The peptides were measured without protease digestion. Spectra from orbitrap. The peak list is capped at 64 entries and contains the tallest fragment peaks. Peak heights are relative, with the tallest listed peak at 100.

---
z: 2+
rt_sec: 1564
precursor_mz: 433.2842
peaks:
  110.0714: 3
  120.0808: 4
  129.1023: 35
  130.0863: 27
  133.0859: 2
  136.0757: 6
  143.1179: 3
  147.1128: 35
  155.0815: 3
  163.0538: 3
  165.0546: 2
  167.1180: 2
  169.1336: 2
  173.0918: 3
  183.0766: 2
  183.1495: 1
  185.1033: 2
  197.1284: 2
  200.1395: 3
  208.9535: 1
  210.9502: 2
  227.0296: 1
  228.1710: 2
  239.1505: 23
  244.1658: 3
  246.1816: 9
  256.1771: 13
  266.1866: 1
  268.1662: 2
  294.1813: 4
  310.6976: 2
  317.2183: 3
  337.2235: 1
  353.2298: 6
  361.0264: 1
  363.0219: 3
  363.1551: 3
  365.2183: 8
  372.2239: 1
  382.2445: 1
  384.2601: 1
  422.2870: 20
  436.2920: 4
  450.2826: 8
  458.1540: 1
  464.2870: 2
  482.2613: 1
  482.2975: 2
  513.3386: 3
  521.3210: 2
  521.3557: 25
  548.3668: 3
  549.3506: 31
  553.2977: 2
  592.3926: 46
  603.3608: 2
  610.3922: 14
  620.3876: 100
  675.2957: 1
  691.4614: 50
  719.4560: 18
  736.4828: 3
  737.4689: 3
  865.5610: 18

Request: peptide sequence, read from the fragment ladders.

The neutral mass of the precursor (m/z 433.2842, 2+) is 864.554 Da.

Series: y; read from: C-terminus; start: water plus a proton (19.018):
y1 147.1128: +128.0950 = K
y2 246.1816: +99.0688 = V
y3 317.2183: +71.0367 = A
y5 513.3386: +196.1203 = possibly P + V
y6 610.3922: +97.0536 = P
From the end of the y ladder to the whole peptide (MH+): 255.17 = possibly R + V

b series, N-terminal end first, starting from the mass of a proton (1.007):
b2 256.1771: +255.1698 = possibly R + V
b3 353.2298: +97.0527 = P
b4 450.2826: +97.0528 = P
b5 549.3506: +99.0680 = V
b6 620.3876: +71.0370 = A
b7 719.4560: +99.0684 = V
MH+ less water exceeds the last b ion by 128.09, corresponding to K

Combined: [255.1698]PPVAVK. These steps give only the mass of each gap.

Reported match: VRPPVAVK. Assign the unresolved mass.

VR weighs 255.170, for the gap of 255.1698.
Calculated mass 864.555 Da; observed 864.554 Da.

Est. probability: 0.99
Fragment annotation: 129.1023 (y1-H2O); 130.0863 (y1-NH3); 147.1128 (y1); 169.1336 (int(PV-CO)); 197.1284 (int(PV)); 228.1710 (y2-H2O); 239.1505 (b2-NH3); 246.1816 (y2); 256.1771 (b2); 268.1662 (int(PVA)); 294.1813 (int(PPV)); 310.6976 (b6++); 317.2183 (y3); 353.2298 (b3); 365.2183 (int(PPVA)); 422.2870 (a4); 450.2826 (b4); 464.2870 (int(PPVAV)); 513.3386 (y5); 521.3557 (a5); 549.3506 (b5); 592.3926 (a6); 603.3608 (b6-NH3); 610.3922 (y6); 620.3876 (b6); 691.4614 (a7); 719.4560 (b7); 865.5610 (p)